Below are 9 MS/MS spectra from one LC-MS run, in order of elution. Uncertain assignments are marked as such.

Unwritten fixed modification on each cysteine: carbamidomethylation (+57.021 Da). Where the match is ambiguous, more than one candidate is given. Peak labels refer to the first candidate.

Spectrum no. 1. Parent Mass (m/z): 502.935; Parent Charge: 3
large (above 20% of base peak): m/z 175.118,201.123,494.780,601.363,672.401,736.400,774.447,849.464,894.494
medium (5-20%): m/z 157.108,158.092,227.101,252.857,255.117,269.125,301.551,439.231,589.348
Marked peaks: none
Top hit: no reliable match

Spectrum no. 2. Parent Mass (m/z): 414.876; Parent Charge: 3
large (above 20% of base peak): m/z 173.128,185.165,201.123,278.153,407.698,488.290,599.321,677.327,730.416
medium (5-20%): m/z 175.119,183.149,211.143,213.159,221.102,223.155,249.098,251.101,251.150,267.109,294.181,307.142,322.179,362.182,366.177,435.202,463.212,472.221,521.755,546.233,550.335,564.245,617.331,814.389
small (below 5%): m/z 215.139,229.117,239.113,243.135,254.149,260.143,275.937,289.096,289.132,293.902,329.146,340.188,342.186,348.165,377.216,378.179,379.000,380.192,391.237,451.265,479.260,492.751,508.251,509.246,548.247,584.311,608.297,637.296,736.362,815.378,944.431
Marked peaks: none
Top hit: none found

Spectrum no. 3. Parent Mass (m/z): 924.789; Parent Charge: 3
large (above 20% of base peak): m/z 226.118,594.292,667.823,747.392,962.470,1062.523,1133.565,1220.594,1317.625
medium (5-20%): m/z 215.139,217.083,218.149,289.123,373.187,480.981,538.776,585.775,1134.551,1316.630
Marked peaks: none
Top hit: no peptide assigned

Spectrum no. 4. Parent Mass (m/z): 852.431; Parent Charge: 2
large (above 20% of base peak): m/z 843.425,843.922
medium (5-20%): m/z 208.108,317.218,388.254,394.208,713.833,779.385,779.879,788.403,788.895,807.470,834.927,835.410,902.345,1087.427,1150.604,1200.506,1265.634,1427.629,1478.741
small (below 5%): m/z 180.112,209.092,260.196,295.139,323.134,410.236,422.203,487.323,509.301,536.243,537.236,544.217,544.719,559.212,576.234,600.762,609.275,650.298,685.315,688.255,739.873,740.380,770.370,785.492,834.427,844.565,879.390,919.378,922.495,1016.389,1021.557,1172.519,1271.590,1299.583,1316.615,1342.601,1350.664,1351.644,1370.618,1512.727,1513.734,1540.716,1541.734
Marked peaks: none
Top hit: no peptide assigned

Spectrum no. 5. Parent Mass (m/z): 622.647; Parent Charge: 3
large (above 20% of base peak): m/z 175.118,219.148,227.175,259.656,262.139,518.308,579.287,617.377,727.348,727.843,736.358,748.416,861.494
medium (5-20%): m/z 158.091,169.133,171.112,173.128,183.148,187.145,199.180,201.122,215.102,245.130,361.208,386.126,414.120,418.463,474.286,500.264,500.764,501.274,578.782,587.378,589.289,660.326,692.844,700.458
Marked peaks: none
Top hit: not identified

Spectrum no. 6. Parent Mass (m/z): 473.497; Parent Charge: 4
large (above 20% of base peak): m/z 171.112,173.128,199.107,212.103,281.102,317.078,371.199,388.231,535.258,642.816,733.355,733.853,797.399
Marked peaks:
388.231: y4
797.399: y15^2
199.107: b2 +TP
371.199: y4-NH3
171.112: a2
Top hit: TPVGMRSPTAAMRFAAAR 0.40

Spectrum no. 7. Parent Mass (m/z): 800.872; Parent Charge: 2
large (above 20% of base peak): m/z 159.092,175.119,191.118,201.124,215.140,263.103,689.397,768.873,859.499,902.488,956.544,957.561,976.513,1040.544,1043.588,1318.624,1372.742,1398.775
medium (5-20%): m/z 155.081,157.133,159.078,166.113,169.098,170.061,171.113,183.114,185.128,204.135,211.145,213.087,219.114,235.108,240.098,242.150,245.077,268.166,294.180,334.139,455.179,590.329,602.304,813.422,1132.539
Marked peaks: none
Top hit: unassigned

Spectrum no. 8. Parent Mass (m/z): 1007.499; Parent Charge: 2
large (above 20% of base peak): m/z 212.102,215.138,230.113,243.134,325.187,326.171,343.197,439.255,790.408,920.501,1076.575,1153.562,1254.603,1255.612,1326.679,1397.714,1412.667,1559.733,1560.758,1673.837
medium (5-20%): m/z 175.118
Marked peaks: none
Top hit: unidentified

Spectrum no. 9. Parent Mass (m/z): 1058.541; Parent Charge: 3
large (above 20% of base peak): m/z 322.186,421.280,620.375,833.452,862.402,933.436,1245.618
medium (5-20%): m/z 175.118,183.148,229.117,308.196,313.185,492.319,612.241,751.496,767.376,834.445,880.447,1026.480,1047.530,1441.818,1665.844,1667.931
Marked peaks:
175.118: y1 +R
322.186: y2 +F
862.402: y8
933.436: y9 +A
1245.618: y12 +AQL
833.452: y16^2
612.241: b6-NH3
308.196: internal-LPP
313.185: internal-IAQ
421.280: internal-LPPI
492.319: internal-PPIIA
620.375: internal-PPIIAQ
Top hit: AANEGWPINAQNELPPIIAQLAPGEAADFR 0.60

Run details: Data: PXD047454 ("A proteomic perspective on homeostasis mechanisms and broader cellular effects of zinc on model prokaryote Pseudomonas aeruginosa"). The sample comes from Pseudomonas aeruginosa PAO1. Experimental condition: material: cells; medium: M9 minimal medium; time: 16 h (mid-log phase). The digestion used trypsin. Acquisition instrument: Q Exactive.